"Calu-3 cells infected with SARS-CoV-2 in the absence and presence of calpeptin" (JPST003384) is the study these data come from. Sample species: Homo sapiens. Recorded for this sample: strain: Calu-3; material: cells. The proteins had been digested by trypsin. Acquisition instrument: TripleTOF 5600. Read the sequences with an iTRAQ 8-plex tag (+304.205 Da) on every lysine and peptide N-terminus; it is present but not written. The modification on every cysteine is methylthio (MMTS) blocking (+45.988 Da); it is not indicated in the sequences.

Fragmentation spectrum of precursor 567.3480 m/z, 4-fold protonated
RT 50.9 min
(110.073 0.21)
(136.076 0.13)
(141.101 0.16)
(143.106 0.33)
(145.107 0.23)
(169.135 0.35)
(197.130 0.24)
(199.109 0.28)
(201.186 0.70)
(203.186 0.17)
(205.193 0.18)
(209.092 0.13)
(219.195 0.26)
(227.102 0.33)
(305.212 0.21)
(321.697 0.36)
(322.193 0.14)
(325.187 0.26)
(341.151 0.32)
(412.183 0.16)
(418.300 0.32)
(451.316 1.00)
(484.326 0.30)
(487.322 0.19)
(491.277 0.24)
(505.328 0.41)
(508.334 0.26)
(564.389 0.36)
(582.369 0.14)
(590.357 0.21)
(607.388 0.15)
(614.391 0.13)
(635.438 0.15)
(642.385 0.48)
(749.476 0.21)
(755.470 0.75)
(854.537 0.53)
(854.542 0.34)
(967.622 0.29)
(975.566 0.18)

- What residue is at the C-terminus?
  K, lysine.

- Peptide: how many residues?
  15 residues.

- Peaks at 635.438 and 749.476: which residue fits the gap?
  A difference of 114.038 is observed; it matches asparagine (N), residue mass 114.043.

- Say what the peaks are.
  - 451.32: y1
- 635.44: y3
- 749.48: y4
- 975.57: y6
- 418.30: b1
- 505.33: b2
- 642.39: b3
- 321.70: b3²⁺
- 755.47: b4
- 854.54: b5
- 967.62: b6
- 582.37: b8²⁺
- 487.32: b2-H2O
- 614.39: a3
- 169.14: internal PV-CO
- 197.13: internal PV
- 199.11: internal PE-CO
- 209.09: internal PE-H2O
- 227.10: internal PE
- 325.19: internal PVQ
- 412.18: internal PENA
- 110.07: imm(H)
- 305.21: tag ion

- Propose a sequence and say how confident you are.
  ISHLVLPVQPENALK
Conf.: confident

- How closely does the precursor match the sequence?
  The calculated m/z is 567.3490, so the error is -1.8 ppm.